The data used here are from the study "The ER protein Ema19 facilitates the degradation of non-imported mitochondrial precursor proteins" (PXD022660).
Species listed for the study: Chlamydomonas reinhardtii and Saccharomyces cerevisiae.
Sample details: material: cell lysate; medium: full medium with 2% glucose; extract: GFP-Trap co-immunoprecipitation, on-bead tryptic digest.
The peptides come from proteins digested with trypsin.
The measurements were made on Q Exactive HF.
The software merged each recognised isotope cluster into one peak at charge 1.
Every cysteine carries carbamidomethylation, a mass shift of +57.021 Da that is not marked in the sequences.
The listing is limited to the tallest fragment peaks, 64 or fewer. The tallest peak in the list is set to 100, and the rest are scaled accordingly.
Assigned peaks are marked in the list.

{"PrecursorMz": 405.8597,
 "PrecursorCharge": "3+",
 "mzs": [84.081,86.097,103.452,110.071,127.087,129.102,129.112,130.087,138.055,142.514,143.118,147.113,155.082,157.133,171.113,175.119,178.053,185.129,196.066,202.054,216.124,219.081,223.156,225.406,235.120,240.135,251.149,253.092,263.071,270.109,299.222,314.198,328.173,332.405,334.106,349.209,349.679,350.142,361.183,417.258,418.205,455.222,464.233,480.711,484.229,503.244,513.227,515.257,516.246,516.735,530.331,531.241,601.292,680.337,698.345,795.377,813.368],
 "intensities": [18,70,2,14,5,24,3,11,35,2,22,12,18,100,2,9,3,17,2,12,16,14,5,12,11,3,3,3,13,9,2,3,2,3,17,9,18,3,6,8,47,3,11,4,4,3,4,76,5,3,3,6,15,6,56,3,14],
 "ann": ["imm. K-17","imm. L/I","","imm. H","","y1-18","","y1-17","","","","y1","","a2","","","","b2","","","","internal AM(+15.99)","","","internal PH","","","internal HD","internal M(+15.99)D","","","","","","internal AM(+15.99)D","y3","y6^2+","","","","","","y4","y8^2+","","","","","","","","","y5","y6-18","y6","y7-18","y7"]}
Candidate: AIAM(+15.99)DPHDTTK
Estimated confidence: high
Mods: oxidation on M4; Molecular formula: C50H82N14O19S; Monoisotopic mass: 1214.5601 Da; Precursor error: -2.4 ppm; Source protein: NADH-cytochrome b5 reductase 1 (CBR1, P38626); Residues: 167-177; Measured neutral mass: 1214.557 Da; Residues the ladder does not order: A1-I2